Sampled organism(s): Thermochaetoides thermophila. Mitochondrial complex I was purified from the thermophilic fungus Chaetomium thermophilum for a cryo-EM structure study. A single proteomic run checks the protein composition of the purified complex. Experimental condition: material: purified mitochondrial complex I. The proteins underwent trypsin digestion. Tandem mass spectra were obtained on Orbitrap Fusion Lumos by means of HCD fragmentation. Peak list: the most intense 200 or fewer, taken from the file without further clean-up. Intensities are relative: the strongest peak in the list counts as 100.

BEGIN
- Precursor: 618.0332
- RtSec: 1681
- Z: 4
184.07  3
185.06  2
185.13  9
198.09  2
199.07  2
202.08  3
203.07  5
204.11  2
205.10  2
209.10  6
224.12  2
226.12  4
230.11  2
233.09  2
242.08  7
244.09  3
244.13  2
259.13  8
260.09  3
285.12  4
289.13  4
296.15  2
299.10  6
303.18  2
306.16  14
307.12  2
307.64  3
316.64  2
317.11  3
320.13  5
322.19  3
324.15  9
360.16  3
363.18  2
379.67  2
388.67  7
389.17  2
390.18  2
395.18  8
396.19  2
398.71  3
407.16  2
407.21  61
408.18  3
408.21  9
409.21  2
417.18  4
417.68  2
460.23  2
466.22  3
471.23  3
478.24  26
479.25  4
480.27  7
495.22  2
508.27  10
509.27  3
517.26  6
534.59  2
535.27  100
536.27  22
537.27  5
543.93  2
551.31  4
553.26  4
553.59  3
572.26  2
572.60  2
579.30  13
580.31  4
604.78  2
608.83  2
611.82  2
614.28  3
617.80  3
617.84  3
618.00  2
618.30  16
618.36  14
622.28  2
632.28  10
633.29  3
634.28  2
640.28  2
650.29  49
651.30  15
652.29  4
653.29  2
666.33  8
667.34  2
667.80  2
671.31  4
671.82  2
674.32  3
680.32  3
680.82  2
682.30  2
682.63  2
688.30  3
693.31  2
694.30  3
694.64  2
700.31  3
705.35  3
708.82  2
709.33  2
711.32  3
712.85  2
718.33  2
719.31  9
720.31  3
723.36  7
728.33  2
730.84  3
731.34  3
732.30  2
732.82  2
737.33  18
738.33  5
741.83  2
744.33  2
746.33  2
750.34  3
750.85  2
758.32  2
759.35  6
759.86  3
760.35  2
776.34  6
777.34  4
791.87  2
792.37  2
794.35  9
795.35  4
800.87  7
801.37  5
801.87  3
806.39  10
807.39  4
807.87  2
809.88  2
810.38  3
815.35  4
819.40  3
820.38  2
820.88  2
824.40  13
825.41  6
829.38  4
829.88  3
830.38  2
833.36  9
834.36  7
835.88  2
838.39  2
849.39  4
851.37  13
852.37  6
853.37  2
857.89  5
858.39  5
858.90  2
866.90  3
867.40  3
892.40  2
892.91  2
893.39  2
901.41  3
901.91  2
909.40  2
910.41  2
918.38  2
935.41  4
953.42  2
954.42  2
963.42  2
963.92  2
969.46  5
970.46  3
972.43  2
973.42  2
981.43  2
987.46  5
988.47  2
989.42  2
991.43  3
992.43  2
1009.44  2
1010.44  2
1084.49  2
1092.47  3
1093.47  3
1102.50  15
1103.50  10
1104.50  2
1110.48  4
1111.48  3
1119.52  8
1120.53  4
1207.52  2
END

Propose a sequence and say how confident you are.
1) LAWHASGTYDKETGTGGSN(deam)GATMR (confidence 99%)

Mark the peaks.
184.07 (GGS-H2O internal) | 185.06 (SN(deam)-H2O internal) | 185.13 (b(2)) | 202.08 (GGS internal) | 203.07 (SN(deam) internal) | 204.11 (y(3)++) | 205.10 (TM-CO internal) | 209.10 (HA internal) | 230.11 (GAT internal) | 233.09 (TM internal) | 242.08 (GSN(deam)-H2O internal) | 244.09 (N(deam)GA internal) | 244.13 (DK internal) | 259.13 (y(5)-H2O++) | 260.09 (GSN(deam) internal) | 289.13 (y(2)-NH3) | 296.15 (WH-CO internal) | 306.16 (y(2)) | 316.64 (y(6)-H2O++) | 317.11 (GGSN(deam) internal) | 324.15 (WH internal) | 360.16 (y(7)-H2O++) | 388.67 (y(8)-H2O++) | 389.17 (y(8)-H2O++ iso1) | 395.18 (AWH internal) | 396.19 (AWH internal iso1) | 407.21 (y(3)) | 408.21 (y(3) iso1) | 417.18 (y(9)-H2O++) | 417.68 (y(9)-H2O++ iso1) | 460.23 (y(4)-H2O) | 466.22 (AWHA internal) | 478.24 (y(4)) | 479.25 (y(4) iso1) | 480.27 (a(4)) | 508.27 (b(4)) | 509.27 (b(4) iso1) | 517.26 (y(5)-H2O) | 535.27 (y(5)) | 536.27 (y(5) iso1) | 551.31 (a(5)) | 579.30 (b(5)) | 580.31 (b(5) iso1) | 632.28 (y(6)-H2O) | 633.29 (y(6)-H2O iso1) | 650.29 (y(6)) | 651.30 (y(6) iso1) | 652.29 (y(6) iso2) | 666.33 (b(6)) | 667.34 (b(6) iso1) | 671.31 (b(12)-H2O++) | 671.82 (b(12)-H2O++ iso1) | 680.32 (b(12)++) | 680.82 (b(12)++ iso1) | 700.31 (y(21)+++) | 705.35 (b(7)-H2O) | 719.31 (y(7)-H2O) | 720.31 (y(7)-H2O iso1) | 723.36 (b(7)) | 730.84 (b(13)++) | 731.34 (b(13)++ iso1) | 732.82 (y(15)-H2O++) | 737.33 (y(7)) | 738.33 (y(7) iso1) | 741.83 (y(15)++) | 750.34 (b(14)-H2O++) | 750.85 (b(14)-H2O++ iso1) | 759.35 (b(14)++) | 759.86 (b(14)++ iso1) | 760.35 (b(14)++ iso2) | 776.34 (y(8)-H2O) | 777.34 (y(8)-H2O iso1) | 794.35 (y(8)) | 795.35 (y(8) iso1) | 800.87 (b(15)-H2O++) | 801.37 (b(15)-H2O++ iso1) | 801.87 (b(15)-H2O++ iso2) | 806.39 (b(8)-H2O) | 807.39 (b(8)-H2O iso1) | 809.88 (b(15)++) | 810.38 (b(15)++ iso1) | 824.40 (b(8)) | 825.41 (b(8) iso1) | 829.38 (b(16)-H2O++) | 829.88 (b(16)-H2O++ iso1) | 830.38 (b(16)-H2O++ iso2) | 833.36 (y(9)-H2O) | 834.36 (y(9)-H2O iso1) | 838.39 (b(16)++) | 851.37 (y(9)) | 852.37 (y(9) iso1) | 853.37 (y(9) iso2) | 857.89 (b(17)-H2O++) | 858.39 (b(17)-H2O++ iso1) | 858.90 (b(17)-H2O++ iso2) | 866.90 (b(17)++) | 867.40 (b(17)++ iso1) | 893.39 (y(18)-H2O++) | 901.41 (b(18)-H2O++) | 901.91 (b(18)-H2O++ iso1) | 969.46 (b(9)-H2O) | 970.46 (b(9)-H2O iso1) | 972.43 (y(20)-H2O++) | 981.43 (y(20)++) | 987.46 (b(9)) | 988.47 (b(9) iso1) | 991.43 (y(11)-H2O) | 992.43 (y(11)-H2O iso1) | 1009.44 (y(11)) | 1010.44 (y(11) iso1) | 1084.49 (b(10)-H2O) | 1092.47 (y(12)-H2O) | 1093.47 (y(12)-H2O iso1) | 1102.50 (b(10)) | 1103.50 (b(10) iso1) | 1104.50 (b(10) iso2) | 1110.48 (y(12)) | 1111.48 (y(12) iso1)

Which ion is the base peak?
mz=535.27; ion=y(5); description=the last 5 residues (GATMR), charge 1+

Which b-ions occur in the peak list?
b2, b4, b5, b6, b7, b8, b9, b10, b12, b13, b14, b15, b16 and b17.